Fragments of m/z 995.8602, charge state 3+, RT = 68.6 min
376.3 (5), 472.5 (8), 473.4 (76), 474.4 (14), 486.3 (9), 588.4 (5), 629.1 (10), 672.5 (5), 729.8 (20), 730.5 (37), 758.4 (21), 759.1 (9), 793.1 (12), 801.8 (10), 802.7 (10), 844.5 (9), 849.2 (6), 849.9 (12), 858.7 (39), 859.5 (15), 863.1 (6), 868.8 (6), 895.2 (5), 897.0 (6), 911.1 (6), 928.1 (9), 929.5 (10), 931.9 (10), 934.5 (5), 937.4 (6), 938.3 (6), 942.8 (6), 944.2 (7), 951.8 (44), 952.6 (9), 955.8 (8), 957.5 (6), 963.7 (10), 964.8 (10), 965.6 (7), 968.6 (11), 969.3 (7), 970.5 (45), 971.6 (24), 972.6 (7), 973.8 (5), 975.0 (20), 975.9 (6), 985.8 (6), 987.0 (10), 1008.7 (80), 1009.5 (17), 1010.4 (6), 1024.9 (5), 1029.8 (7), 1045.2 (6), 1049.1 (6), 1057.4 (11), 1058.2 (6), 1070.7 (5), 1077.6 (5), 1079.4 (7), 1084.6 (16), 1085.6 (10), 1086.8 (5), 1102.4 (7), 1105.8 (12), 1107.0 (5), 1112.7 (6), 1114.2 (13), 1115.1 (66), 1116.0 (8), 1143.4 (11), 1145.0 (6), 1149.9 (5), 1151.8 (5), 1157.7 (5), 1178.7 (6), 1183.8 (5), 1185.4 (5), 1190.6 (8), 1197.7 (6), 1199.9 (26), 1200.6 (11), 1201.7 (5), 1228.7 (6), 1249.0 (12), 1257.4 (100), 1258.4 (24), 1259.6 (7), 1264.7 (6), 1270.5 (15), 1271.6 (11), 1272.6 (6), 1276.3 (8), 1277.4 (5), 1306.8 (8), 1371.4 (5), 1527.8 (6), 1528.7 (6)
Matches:
  [TMT6plex]-K[TMT6plex]C[Nethylmaleimide]VGVGESDGSIWNPDGIDPK[TMT6plex], confident
PTMs: a TMT 6/10/11-plex tag on the N-terminus, a TMT 6/10/11-plex tag on K1, N-ethylmaleimide on C2 and a TMT 6/10/11-plex tag on K21; Elemental formula: C123[13C]12H212N29[15N]3O41S; Calculated monoisotopic mass: 2984.5522 Da; Matched intensity: 48%; Cleavages seen: 13 of 20; Taxon: Mus musculus
Fragment assignments:
y1 376.3
y2 473.4
y3 588.4
y7 970.5
y8 1084.6
y9 1270.5
y12 1527.8
b4(2+) 486.3
b5 1070.7
b7(2+) 629.1
b9(2+) 729.8
b11(2+) 801.8
b12(2+) 858.7
b13(2+) 951.8
b14(2+) 1008.7
b15(2+) 1057.4
b17(2+) 1143.4
b19(2+) 1257.4
b11-H2O(2+) 793.1
b18-H2O(2+) 1190.6
a7 1228.7
y5 or b10(2+) 758.4
b18(2+) or y20(2+) 1199.9
y2 iso1 474.4
y8 iso1 1085.6
y9 iso1 1271.6
y12 iso1 1528.7

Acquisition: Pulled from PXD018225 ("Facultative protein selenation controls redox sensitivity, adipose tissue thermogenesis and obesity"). The sample material stems from Mus musculus. The proteins were cleaved with trypsin. For these measurements the instrument was LTQ Orbitrap Velos and fragmentation was done by CID. Fragment tolerance: 0.5 m/z.